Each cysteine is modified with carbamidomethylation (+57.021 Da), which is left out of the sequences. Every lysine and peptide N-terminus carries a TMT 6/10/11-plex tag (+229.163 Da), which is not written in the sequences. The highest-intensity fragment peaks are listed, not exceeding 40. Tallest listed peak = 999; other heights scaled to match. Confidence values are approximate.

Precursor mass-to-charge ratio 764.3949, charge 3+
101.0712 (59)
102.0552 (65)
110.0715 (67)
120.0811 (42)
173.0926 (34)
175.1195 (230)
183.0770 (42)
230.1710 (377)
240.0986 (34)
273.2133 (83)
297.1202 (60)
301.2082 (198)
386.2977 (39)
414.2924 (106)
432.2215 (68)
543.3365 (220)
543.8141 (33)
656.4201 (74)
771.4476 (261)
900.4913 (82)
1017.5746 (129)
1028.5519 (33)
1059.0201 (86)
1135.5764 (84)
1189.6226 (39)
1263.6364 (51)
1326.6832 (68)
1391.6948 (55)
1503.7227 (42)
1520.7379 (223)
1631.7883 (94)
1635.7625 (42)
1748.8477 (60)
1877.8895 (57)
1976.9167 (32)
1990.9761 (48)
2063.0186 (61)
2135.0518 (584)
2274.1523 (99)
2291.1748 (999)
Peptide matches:
  AIEIDEQQGCKEQER - 99%
Calculated mass: 2290.1629 Da
Mass error: -0.0 ppm
Share of listed intensity explained: 70%
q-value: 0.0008
Protein's organism: Homo sapiens
Measured neutral mass: 2290.163 Da
Order not shown by the fragments: G9-E12, Q13-E14
Fragment matches:
101.0712 → imm. Q
102.0552 → imm. E
175.1195 → y1
230.1710 → tag ion
273.2133 → a1
301.2082 → b1
386.2977 → a2
414.2924 → b2
432.2215 → y3
543.3365 → b3
656.4201 → b4
771.4476 → b5
900.4913 → b6
1028.5519 → b7
1135.5764 → y7
1263.6364 → y8
1391.6948 → y9
1503.7227 → y10-NH3
1520.7379 → y10
1635.7625 → y11
1748.8477 → y12
1877.8895 → y13
1990.9761 → y14
2291.1748 → p

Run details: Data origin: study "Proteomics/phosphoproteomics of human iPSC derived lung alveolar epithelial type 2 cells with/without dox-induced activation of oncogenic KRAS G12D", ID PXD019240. In terms of species, the sample is from Homo sapiens. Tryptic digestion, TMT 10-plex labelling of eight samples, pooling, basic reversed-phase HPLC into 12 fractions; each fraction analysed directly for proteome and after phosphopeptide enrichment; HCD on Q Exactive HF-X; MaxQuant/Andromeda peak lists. Sample details: strain: iPSC line with NKX2-1 GFP and SFTPC tdTomato reporters; material: iPSC-derived alveolar epithelial type 2 cells; genotype: doxycycline-inducible KRAS G12D in AAVS1; extract: whole proteome; tmt mix: doxycycline vs vehicle. Proteolysis was carried out with trypsin. Data acquired on Q Exactive HF-X. Multiply charged fragments may be listed at their singly charged m/z, since the data were charge-deconvoluted.